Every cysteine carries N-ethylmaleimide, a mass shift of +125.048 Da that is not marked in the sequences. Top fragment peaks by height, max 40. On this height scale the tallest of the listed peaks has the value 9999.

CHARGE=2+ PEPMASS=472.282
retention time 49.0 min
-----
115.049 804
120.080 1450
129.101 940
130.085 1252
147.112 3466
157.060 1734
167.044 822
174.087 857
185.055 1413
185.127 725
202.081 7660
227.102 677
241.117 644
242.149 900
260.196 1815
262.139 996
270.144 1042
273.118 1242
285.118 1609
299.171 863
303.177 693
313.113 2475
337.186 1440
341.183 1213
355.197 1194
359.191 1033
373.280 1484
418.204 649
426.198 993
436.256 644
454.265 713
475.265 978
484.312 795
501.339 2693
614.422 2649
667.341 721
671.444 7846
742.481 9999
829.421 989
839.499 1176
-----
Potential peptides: {"SNAGLQLLK": "confident"}
Theoretical neutral mass: 942.5498 Da; Matched intensity: 72%; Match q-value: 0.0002; Measured neutral mass: 942.549 Da; Order not fixed by the main ion series: S1-N2
Identified fragments:
y1-H2O	129.101
y1-NH3	130.085
y1	147.112
a2	174.087
b2-NH3	185.055
b2	202.081
internal LQ	242.149
y2	260.196
b3	273.118
internal GLQ	299.171
b4-NH3	313.113
y3	373.280
b5-NH3	426.198
y4-NH3	484.312
y4	501.339
y5	614.422
b7-NH3	667.341
y6	671.444
y7	742.481
y8-NH3	839.499

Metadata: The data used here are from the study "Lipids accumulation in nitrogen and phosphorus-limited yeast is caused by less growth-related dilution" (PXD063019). The study covers Yarrowia lipolytica and Rhodotorula toruloides. Conditions of this sample: strain: IFO0880; material: cells; method: label-free data-dependent acquisition, Orbitrap Fusion Lumos. Proteolysis: trypsin. Fragmented using HCD.